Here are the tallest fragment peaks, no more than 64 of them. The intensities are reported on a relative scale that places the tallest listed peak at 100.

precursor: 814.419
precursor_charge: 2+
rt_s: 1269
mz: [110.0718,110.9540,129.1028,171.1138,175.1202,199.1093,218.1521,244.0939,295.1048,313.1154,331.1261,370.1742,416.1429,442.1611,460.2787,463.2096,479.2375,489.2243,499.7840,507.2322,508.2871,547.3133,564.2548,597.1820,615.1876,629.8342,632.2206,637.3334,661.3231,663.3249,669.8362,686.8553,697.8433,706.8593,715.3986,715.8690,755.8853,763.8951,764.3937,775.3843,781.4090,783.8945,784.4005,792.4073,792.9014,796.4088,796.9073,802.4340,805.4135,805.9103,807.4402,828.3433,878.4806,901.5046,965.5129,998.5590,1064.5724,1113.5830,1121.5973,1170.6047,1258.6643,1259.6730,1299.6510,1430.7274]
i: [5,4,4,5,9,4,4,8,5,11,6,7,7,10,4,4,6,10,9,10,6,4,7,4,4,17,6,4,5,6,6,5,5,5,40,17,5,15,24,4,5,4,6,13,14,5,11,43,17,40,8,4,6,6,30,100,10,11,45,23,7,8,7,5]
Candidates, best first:
- TPGNHGVSAAVEYAVR 99%
Modified residues: none
Formula: C70H110N22O23
Theoretical neutral mass: 1626.8114 Da
Explained intensity: 43%
Bonds covered: 12 of 15
Protein: Carbonic anhydrase (C3Y92_00385, A0A4P6HJ21)
Residues: 76-91
Observed mass: 1626.823 Da
Order taken from the database: A10-V11, Y13-V15
Fragment matches: 175.12 [y1], 508.29 [y4], 637.33 [y5], 807.44 [y7], 878.48 [y8], 965.51 [y9], 1064.57 [y10], 1121.60 [y11], 1258.66 [y12], 629.83 [y12++], 686.86 [y13++], 763.90 [y15++], 199.11 [b2], 370.17 [b4], 507.23 [b5], 564.25 [b6], 663.32 [b7], 706.86 [y14-NH3++], 489.22 [b5-H2O], 171.11 [a2], 479.24 [a5], 805.41 [p-H2O++], 805.91 [p-NH3++], 463.21 [int. PGNHG], 110.07 [imm. H], 764.39 [y15++ isotope], 1259.67 [y12 isotope]
Likely co-fragmented peptide: ESNEGDPVSPASLEAK/2 at m/z 815.39, with 218.15 [y2], 331.13 [b3], 460.28 [y4], 547.31 [y5], 632.22 [b6], 715.40 [y7], 802.43 [y8], 828.34 [b8], 901.50 [y9], 998.56 [y10], 1113.58 [y11], 1170.60 [y12], 1299.65 [y13]

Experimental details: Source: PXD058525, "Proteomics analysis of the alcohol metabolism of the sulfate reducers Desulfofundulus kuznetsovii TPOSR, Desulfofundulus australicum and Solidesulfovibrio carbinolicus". Conditions of this sample: material: cells; genotype: wild type; treatment: electron donor: methanol; dose: 20 mM; medium: sulfate basal medium with cobalt and vitamin B12; time: mid-exponential phase. Digestion was done with trypsin. Spectra were acquired by HCD fragmentation; the instrument was Orbitrap Exploris 480.